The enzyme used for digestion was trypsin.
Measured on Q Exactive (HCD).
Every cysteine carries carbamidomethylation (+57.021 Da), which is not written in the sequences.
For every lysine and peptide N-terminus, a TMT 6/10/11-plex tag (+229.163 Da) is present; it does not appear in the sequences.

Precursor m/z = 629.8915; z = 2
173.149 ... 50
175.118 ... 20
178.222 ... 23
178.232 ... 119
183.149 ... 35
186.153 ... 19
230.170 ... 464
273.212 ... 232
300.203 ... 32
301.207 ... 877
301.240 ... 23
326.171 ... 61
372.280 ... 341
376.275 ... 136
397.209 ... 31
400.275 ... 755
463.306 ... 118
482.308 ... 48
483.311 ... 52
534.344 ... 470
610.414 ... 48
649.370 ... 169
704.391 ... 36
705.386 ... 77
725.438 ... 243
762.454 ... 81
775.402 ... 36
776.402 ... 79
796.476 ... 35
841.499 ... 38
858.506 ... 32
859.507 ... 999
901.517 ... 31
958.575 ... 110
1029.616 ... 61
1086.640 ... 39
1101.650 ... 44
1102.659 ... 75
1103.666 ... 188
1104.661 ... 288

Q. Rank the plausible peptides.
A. AVPLN(+0.98)ASK
Reliability: 99%

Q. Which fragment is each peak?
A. y(1) = 376.28, y(2) = 463.31, y(3) = 534.34, y(4) = 649.37, y(5) = 762.45, y(6) = 859.51, y(7) = 958.58, b(1) = 301.21, b(2) = 400.28, b(4) = 610.41, b(5) = 725.44, b(6) = 796.48, y(6)-H2O = 841.50, a(1) = 273.21, a(2) = 372.28, int. PLN(+0.98) = 326.17, int. PLN(+0.98)A = 397.21, intact tag = 230.17

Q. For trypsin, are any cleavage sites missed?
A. Zero.

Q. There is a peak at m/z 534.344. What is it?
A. Peak m/z 534.344 -> y(3): the last 3 residues (ASK), charge 1+.